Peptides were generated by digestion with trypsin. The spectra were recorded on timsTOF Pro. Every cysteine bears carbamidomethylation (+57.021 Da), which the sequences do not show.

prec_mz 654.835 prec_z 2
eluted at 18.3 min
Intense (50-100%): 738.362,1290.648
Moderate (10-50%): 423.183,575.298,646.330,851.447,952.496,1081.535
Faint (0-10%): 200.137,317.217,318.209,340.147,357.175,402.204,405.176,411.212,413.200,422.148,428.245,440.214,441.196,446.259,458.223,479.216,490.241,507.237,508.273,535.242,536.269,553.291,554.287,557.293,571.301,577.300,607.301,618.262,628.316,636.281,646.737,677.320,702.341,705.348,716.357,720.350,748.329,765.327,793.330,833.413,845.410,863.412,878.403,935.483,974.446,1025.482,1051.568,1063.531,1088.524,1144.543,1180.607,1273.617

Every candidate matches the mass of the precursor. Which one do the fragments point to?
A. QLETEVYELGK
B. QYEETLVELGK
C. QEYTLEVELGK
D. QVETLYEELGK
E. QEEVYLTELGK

It is D, QVETLYEELGK. Series b and y, matched ions: 4 for A, 4 for B, 5 for C, 12 for D and 5 for E.

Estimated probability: 0.99
Labelled peaks: 200.137 a2+; 317.217 y3+; 340.147 b3-NH3+; 357.175 b3+; 428.245 y4-H2O+; 440.214 b4-H2O+; 441.196 b4-NH3+; 446.259 y4+; 458.223 b4+; 553.291 b5-H2O+; 557.293 y5-H2O+; 571.301 b5+; 575.298 y5+; 716.357 b6-H2O+; 720.350 y6-H2O+; 738.362 y6+; 851.447 y7+; 863.412 b7+; 952.496 y8+; 974.446 b8-H2O+; 1063.531 y9-H2O+; 1081.535 y9+; 1144.543 b10-H2O+; 1180.607 y10+